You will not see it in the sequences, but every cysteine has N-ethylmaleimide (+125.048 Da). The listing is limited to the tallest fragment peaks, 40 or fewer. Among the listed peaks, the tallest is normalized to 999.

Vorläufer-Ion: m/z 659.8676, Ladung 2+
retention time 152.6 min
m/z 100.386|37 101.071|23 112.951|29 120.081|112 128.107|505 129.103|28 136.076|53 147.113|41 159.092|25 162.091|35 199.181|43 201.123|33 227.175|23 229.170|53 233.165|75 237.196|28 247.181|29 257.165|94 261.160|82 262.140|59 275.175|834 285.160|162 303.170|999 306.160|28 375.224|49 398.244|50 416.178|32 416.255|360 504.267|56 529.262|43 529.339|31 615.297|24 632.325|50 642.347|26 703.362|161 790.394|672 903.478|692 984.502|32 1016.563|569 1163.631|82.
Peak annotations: {"imm. Q": 101.071, "imm. F": 120.081, "a1": 128.107, "y1-H2O": 129.103, "y1": 147.113, "int LL-CO": 199.181, "int LS": 201.123, "int LL": 227.175, "int FL-CO": 233.165, "int FL": 261.160, "y2": 262.140, "a2": 275.175, "b2-H2O": 285.160, "b2": 303.170, "y3": 375.224, "b3-H2O": 398.244, "int SAQE": 416.178, "b3": 416.255, "y4": 504.267, "b4": 529.339, "y5-NH3": 615.297, "y5": 632.325, "y6": 703.362, "y7": 790.394, "y8": 903.478, "y9": 1016.563, "y10": 1163.631}
Putative peptide: (+42.01)-LFLLSAQELDK
How sure: leaning, 80%
Observed mass: 1317.721 Da

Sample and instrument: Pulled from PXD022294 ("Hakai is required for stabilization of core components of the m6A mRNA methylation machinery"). The sample comes from Drosophila melanogaster. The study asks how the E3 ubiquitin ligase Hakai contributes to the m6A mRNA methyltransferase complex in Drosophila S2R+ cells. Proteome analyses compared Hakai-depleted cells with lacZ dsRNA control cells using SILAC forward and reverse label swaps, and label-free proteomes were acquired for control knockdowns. Protease for the digest: trypsin. The measurements used Q Exactive Plus as the mass spectrometer and HCD for fragmentation.